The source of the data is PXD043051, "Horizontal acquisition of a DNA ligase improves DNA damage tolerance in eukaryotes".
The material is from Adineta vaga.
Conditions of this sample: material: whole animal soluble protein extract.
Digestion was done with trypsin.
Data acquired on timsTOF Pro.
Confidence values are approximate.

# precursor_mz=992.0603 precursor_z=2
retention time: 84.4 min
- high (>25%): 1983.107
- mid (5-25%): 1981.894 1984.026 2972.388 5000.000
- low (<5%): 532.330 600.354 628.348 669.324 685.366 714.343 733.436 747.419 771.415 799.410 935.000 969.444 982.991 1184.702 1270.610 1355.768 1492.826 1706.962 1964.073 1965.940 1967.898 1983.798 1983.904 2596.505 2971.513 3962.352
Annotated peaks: 1184.702 y10; 1355.768 y12 +GN; 1492.826 y13 +H; 1706.962 y15 +TL; 628.348 b5; 685.366 b6 +G; 799.410 b7 +N; 600.354 a5; 771.415 a7; 1983.107 prec
Likeliest peptide: YLTLHGNPIEITVPFLR
Confidence: 90%
Calculated monoisotopic mass: 1982.0989 Da
Error: +3.6 ppm
Observed mass: 1982.106 Da